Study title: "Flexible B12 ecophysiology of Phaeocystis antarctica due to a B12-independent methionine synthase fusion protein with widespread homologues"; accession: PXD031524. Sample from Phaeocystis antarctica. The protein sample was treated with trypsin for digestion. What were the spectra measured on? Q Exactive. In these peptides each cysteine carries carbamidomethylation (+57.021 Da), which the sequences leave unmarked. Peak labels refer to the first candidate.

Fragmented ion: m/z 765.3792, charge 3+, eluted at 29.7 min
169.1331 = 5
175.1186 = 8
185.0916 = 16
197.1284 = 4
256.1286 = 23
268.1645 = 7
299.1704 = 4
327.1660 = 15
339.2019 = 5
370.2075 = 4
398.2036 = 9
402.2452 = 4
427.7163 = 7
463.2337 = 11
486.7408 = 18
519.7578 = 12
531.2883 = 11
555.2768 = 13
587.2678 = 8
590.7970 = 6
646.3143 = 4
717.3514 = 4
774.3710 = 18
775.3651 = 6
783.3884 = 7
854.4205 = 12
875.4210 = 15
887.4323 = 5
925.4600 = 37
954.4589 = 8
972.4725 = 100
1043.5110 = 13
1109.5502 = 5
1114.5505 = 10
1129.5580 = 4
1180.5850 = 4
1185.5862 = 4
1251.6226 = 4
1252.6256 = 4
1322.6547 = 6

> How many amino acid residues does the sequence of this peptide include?
It contains 23 residues.

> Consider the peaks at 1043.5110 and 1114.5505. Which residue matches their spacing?
The match is alanine (A): gap 71.0395, residue mass 71.0371.

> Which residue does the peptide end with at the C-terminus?
It is arginine (R).

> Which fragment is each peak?
mz,ion
175.1186,y1
402.2452,y3
531.2883,y4
646.3143,y5
717.3514,y6
774.3710,y7
875.4210,y8
972.4725,y9
486.7408,y9^2
1043.5110,y10
1114.5505,y11
1185.5862,y12
587.2678,b5
783.3884,b7
854.4205,b8
427.7163,b8^2
925.4600,b9
463.2337,b9^2
519.7578,b10^2
1109.5502,b11
555.2768,b11^2
1180.5850,b12
590.7970,b12^2
1251.6226,b13
1322.6547,b14
185.0916,b3-H2O^2
169.1331,int. PV-CO
197.1284,int. PV
256.1286,int. AAP(ox)
268.1645,int. APV
327.1660,int. AAP(ox)A
339.2019,int. APVA
398.2036,int. P(ox)AAAA
1252.6256,b13+i

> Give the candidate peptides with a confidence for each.
1. KEEEAPVAAP(ox)AAAAPTGADEQVR, probable

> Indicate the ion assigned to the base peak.
m/z 972.4725 is identified as y9, representing the last 9 residues (PTGADEQVR), charge 1+.